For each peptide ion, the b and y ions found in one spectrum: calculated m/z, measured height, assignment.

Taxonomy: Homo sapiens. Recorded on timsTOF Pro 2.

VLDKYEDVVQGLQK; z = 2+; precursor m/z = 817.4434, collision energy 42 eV
275.171 48 y2
328.187 56 b3
388.255 61 y3
445.277 96 y4
456.282 77 b4
573.336 49 y5
619.345 72 b5
672.404 54 y6
748.388 95 b6
771.472 66 y7
863.415 49 b7
886.499 54 y8
962.483 33 b8
1015.542 100 y9
1061.551 40 b9
1178.605 75 y10
1189.610 74 b10
1246.631 34 b11
1306.700 21 y11
1359.715 13 b12
1421.727 29 y12

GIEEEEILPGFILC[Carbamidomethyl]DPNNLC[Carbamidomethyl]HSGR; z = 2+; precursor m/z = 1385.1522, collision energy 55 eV
687.283 70 b6
800.367 88 b7
913.451 71 b8
1054.485 100 y9
1442.626 81 y12

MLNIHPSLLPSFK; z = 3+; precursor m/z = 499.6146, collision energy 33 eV
294.181 29 y2
359.175 28 b3
381.213 35 y3
444.763 50 y8(2+)
478.266 100 y4
513.293 51 y9(2+)
591.350 30 y5
602.331 26 b11(2+)
609.318 60 b5
626.856 29 y11(2+)
704.434 37 y6
706.370 13 b6
791.466 41 y7
888.519 86 y8
906.487 31 b8
1025.578 25 y9
1138.662 19 y10

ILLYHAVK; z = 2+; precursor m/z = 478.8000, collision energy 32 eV
227.175 54 b2
317.218 67 y3
454.277 85 y4
617.341 74 y5
640.382 14 b5
730.425 100 y6
843.509 60 y7

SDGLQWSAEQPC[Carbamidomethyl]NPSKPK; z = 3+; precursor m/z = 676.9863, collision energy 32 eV
260.088 47 b3
373.172 38 b4
464.239 49 y8(2+)
501.230 43 b5
556.345 38 y5
592.790 51 y10(2+)
670.388 35 y6
671.825 100 y12(2+)
764.864 64 y13(2+)
774.342 33 b7
828.894 90 y14(2+)
830.419 10 y7
913.946 36 y16(2+)
927.472 27 y8
1055.530 42 y9

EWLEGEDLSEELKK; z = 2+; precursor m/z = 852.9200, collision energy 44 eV
316.129 55 b2
388.292 92 y3
429.213 46 b3
517.334 35 y4
558.256 74 b4
733.409 71 y6
846.493 55 y7
859.347 79 b7
961.520 61 y8
972.431 54 b8
1090.563 8 y9
1147.584 100 y10
1276.627 53 y11
1389.711 17 y12

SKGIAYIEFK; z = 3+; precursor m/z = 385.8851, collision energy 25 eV
294.181 61 y2
386.240 38 b4
423.224 58 y3
505.271 23 b9(2+)
536.308 100 y4
699.371 29 y5
770.408 51 y6

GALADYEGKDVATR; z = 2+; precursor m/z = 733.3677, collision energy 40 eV
242.150 59 b3
276.167 86 y2
347.204 43 y3
428.214 59 b5
446.272 41 y4
561.299 33 y5
591.277 60 b6
689.394 36 y6
720.320 65 b7
746.416 47 y7
777.341 60 b8
875.458 100 y8
1020.463 25 b10
1038.521 40 y9
1119.532 52 b11
1153.548 75 y10
1224.585 7 y11
1337.670 37 y12

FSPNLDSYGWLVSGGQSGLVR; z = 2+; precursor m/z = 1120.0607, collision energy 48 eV
531.325 59 y5
559.287 52 b5
659.383 18 y6
674.314 52 b6
716.405 57 y7
761.346 52 b7
773.426 54 y8
860.458 48 y9
924.410 26 b8
959.527 9 y10
981.431 45 b9
1072.611 60 y11
1167.510 48 b10
1280.595 55 b11
1315.712 100 y13
1478.775 42 y14
1565.807 95 y15
1680.834 49 y16

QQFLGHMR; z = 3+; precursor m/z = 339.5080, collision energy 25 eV
222.113 26 y3(2+)
250.624 24 y4(2+)
257.124 19 b2
306.159 57 y2
307.166 18 y5(2+)
443.218 21 y3
500.240 100 y4
613.324 31 y5
760.392 13 y6

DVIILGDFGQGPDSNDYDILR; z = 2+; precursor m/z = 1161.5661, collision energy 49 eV
401.287 70 y3
441.271 56 b4
516.314 66 y4
554.355 59 b5
611.376 66 b6
873.472 70 b8
908.447 44 y7
930.493 81 b9
995.479 72 y8
1058.552 100 b10
1264.580 88 y11

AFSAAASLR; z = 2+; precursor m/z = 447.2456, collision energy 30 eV
375.235 13 y3
377.182 20 b4
446.272 25 y4
517.309 48 y5
519.256 13 b6
588.346 26 y6
675.378 100 y7
719.372 2 b8
822.447 14 y8

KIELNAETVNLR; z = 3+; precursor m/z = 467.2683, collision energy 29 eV
402.246 18 y3
501.314 50 y4
598.356 69 b5
602.362 100 y5
669.393 51 b6
731.405 55 y6
802.442 28 y7

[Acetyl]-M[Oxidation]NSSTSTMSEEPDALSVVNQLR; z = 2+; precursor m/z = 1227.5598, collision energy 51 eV
416.262 69 y3
530.305 89 y4
579.208 8 b5
629.373 71 y5
666.240 100 b6
898.328 74 b8
985.360 50 b9
1243.445 36 b11